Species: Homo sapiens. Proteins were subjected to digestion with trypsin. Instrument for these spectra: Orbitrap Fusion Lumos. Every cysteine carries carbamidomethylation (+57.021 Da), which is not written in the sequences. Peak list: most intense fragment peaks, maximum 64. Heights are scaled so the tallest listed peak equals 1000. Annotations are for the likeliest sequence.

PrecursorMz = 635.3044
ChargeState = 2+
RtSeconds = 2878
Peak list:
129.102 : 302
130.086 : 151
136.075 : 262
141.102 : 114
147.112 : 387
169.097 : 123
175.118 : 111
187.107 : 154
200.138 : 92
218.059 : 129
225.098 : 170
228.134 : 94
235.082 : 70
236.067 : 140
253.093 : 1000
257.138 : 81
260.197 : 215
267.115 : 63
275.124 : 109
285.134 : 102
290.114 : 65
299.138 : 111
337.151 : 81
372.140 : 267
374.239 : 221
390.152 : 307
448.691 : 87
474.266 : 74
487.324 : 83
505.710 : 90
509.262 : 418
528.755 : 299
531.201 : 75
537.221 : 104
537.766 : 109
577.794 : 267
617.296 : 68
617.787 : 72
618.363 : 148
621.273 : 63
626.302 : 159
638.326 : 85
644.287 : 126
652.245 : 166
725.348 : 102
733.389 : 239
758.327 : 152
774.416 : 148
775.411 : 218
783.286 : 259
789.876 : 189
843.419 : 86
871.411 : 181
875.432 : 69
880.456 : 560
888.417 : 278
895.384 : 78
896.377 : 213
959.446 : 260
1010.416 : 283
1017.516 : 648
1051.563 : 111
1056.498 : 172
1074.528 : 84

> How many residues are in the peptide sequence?
Residue count: 10.

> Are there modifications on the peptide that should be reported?
No modifications to list.

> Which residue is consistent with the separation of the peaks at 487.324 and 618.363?
Measured gap 131.039 versus residue mass 131.040: a match to methionine (M).

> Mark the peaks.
[(147.11, "y1"), (260.20, "y2"), (374.24, "y3"), (487.32, "y4"), (618.36, "y5"), (733.39, "y6"), (880.46, "y7"), (1017.52, "y8"), (509.26, "y8^2+"), (577.79, "y9^2+"), (253.09, "b2"), (390.15, "b3"), (537.22, "b4"), (652.25, "b5"), (783.29, "b6"), (896.38, "b7"), (448.69, "b7^2+"), (1010.42, "b8"), (505.71, "b8^2+"), (129.10, "y1-H2O"), (130.09, "y1-NH3"), (235.08, "b2-H2O"), (372.14, "b3-H2O"), (225.10, "a2"), (626.30, "prec-H2O^2+"), (200.14, "internal IN-CO"), (228.13, "internal IN"), (257.14, "internal HF-CO"), (275.12, "internal HH"), (285.13, "internal HF"), (531.20, "internal HFDM")]

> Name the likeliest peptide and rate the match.
1. DHHFDMINIK (firm, 99%)

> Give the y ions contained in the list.
y1, y2, y3, y4, y5, y6, y7, y8 and y9.

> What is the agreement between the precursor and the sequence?
Compared with the calculated m/z (635.3059), the error amounts to -2.3 ppm.

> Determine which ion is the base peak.
The m/z 253.093 peak is b2, meaning the first 2 residues (DH), charge 1+.

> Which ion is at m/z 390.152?
That peak, m/z 390.152, is b3: the first 3 residues (DHH), charge 1+.